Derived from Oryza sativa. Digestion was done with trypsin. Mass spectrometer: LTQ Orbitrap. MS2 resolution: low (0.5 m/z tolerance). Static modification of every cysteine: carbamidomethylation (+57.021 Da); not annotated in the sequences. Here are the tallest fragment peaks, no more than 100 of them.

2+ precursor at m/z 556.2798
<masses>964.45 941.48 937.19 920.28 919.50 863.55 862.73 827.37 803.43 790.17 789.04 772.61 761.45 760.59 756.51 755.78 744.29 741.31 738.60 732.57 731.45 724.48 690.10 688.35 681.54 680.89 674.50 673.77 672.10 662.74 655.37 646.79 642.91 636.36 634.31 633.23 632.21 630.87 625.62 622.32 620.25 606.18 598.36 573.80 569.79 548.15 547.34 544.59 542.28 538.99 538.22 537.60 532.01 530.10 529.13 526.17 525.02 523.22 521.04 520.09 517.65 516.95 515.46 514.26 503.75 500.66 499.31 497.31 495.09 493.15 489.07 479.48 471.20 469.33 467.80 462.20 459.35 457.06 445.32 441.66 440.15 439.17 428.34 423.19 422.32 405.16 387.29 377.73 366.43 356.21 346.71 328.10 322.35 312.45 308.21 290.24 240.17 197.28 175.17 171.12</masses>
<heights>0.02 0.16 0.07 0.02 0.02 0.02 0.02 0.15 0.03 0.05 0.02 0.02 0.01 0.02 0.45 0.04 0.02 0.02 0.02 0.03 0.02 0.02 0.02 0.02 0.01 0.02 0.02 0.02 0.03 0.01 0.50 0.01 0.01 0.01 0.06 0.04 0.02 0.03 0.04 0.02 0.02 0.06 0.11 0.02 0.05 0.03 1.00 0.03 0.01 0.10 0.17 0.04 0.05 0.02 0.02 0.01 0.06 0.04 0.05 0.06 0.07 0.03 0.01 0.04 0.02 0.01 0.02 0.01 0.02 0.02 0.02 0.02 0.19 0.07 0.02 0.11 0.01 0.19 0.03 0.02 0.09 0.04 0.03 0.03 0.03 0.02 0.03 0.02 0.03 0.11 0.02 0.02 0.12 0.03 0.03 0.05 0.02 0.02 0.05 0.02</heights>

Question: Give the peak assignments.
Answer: 175.17 y1 | 322.35 y2 | 469.33 y3 | 598.36 y4 | 655.37 y5 | 756.51 y6 | 827.37 y7 | 941.48 y8 | 471.20 y8++ | 356.21 b4 | 457.06 b5 | 514.26 b6 | 462.20 y8-H2O++ | 439.17 b5-H2O | 440.15 b5-NH3 | 547.34 prec-H2O++ | 515.46 b6 13C

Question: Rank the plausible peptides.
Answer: GLNATGEFFR
Est. probability: 0.99

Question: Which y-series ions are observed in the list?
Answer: y1, y2, y3, y4, y5, y6, y7 and y8.

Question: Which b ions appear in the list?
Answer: b4, b5 and b6.

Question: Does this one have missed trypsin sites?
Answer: No, none.

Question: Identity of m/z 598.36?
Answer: m/z 598.36 is identified as y4, representing the last 4 residues (EFFR), charge 1+.